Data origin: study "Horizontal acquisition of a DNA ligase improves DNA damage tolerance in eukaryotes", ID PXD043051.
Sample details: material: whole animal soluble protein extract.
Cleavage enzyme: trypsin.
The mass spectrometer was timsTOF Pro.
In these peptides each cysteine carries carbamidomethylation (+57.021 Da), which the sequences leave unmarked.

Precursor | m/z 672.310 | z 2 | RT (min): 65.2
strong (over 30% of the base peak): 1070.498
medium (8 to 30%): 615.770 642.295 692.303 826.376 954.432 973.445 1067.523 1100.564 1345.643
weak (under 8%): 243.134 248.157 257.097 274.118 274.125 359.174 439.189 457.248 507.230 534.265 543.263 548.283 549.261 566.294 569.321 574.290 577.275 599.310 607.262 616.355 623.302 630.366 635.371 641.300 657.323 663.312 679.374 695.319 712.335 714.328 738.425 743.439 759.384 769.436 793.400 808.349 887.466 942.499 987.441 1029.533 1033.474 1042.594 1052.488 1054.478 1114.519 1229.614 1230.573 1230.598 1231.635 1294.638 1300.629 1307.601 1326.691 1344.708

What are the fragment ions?
y2+ = 248.157 | y5+ = 641.300 | y6+ = 712.335 | y7+ = 826.376 | y8+ = 973.445 | y9+ = 1070.498 | y10++ = 615.770 | b2+ = 274.125 | y9-H2O+ = 1052.488 | y10-NH3++ = 607.262 | prec-H2O++ = 663.312 | int PFN = 359.174 | int PFNAF = 577.275 | int PFNAFD = 692.303

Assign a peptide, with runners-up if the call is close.
LCPFNAFDMTK
Match confidence: 0.99
Other candidates: none found

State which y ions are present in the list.
y2, y5, y6, y7, y8, y9 and y10.

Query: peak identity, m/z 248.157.
The ion at m/z 248.157 is y2+, corresponding to the last 2 residues (TK), charge 1+.

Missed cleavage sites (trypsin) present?
Missed cleavages: none.